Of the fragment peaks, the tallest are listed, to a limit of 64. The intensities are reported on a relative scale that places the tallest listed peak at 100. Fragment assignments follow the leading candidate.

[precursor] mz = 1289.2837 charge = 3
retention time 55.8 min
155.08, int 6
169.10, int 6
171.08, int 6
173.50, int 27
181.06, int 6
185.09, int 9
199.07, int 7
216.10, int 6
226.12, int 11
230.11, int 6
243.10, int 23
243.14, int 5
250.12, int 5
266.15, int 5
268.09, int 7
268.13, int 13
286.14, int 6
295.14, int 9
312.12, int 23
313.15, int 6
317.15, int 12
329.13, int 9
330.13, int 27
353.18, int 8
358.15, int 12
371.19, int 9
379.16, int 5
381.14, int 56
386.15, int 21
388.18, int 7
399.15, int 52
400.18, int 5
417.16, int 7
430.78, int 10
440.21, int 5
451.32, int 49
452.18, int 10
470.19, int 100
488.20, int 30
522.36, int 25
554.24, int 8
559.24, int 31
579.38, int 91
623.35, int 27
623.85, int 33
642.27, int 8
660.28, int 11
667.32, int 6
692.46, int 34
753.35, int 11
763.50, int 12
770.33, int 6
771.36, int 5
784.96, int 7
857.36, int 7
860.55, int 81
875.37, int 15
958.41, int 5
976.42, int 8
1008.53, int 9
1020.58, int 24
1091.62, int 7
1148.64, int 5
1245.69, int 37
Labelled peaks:
m/z 155.08: PG internal
m/z 169.10: PA internal
m/z 185.09: SP internal
m/z 216.10: QS internal
m/z 226.12: PGA internal
m/z 230.11: TQ internal
m/z 243.10: b2
m/z 268.13: PST-H2O internal
m/z 286.14: PST internal
m/z 295.14: QSP-H2O internal
m/z 312.12: b3-H2O
m/z 313.15: QSP internal
m/z 317.15: TQS internal
m/z 329.13: AC(+57.02)P internal
m/z 330.13: b3
m/z 371.19: SPSV internal
m/z 386.15: PGAC(+57.02) internal
m/z 388.18: ATQS internal
m/z 399.15: b4-H2O
m/z 400.18: QSPS internal
m/z 417.16: b4
m/z 430.78: y6 2+
m/z 451.32: y1
m/z 470.19: b5-H2O
m/z 488.20: b5
m/z 522.36: y2
m/z 554.24: PGAC(+57.02)PA internal
m/z 559.24: b6
m/z 579.38: y3
m/z 623.35: y10 2+
m/z 623.85: y10 2+ isotope
m/z 642.27: b7-H2O
m/z 660.28: b7
m/z 692.46: y4
m/z 763.50: y5
m/z 770.33: b8-H2O
m/z 857.36: b9-H2O
m/z 860.55: y6
m/z 875.37: b9
m/z 1008.53: y20 2+
m/z 1020.58: y7
m/z 1091.62: y8
m/z 1148.64: y9
m/z 1245.69: y10
Possible sequences: {"(+42.01)-AESSAATQSPSVSSSSSGAEPSTLGGGGGSPGAC(+57.02)PALGAK(+304.21)": "90%"}
Mods: acetylation on the N-terminus, carbamidomethylation on C34 and a TMTpro tag on K40 | Precursor mass error: +1.3 ppm | Matched intensity: 82% | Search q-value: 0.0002 | Source protein: Reticulon-3 (Rtn3, Q6RJR6) | Protein's organism: Rattus norvegicus | Precursor neutral mass: 3864.829 Da | Order not fixed by the main ion series: A1-E2, Q8-S9, P10-E20, P21-S30

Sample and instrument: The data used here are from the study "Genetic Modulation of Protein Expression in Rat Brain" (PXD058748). Sample origin: Rattus norvegicus. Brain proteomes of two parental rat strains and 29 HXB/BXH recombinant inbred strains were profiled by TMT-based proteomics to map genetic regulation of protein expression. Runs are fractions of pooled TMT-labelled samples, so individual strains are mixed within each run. The enzyme used for digestion was trypsin. These are HCD spectra acquired on Orbitrap Fusion.